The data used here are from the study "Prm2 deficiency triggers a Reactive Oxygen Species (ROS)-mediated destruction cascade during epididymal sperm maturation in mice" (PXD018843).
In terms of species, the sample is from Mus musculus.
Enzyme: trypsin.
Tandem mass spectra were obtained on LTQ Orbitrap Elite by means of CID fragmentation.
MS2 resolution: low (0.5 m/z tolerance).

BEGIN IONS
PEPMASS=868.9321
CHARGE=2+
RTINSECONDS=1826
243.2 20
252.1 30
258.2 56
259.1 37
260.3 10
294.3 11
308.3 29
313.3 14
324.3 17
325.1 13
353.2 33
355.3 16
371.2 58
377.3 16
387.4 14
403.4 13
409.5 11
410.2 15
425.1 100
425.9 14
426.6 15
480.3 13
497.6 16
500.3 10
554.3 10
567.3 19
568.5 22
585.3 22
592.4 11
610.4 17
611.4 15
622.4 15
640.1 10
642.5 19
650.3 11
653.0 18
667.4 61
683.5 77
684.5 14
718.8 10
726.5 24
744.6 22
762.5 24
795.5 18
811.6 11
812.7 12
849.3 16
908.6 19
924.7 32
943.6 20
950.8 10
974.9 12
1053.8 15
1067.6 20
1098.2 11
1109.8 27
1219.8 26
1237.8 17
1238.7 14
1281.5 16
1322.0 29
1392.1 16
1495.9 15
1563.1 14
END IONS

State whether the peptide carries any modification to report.
No modification to report.

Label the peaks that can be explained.
- y3 +LHR, 425.1
- y4 +E, 554.3
- y5 +E, 683.5
- y6 +Q, 811.6
- y7 +L, 924.7
- y9 +GQ, 1109.8
- y10 +Q, 1237.8
- y12 +EE, 1495.9
- y13++ +Q, 812.7
- b3 +LQE, 371.2
- b4 +E, 500.3
- y2-H2O, 294.3
- y10-H2O, 1219.8
- b3-H2O, 353.2
- b5-H2O, 610.4
- b6-H2O, 667.4
- b7-H2O, 795.5
- b8-H2O, 908.6
- y5 M+1, 684.5
- y10 M+1, 1238.7

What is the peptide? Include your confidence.
LQEEQGQLQEELHR - confident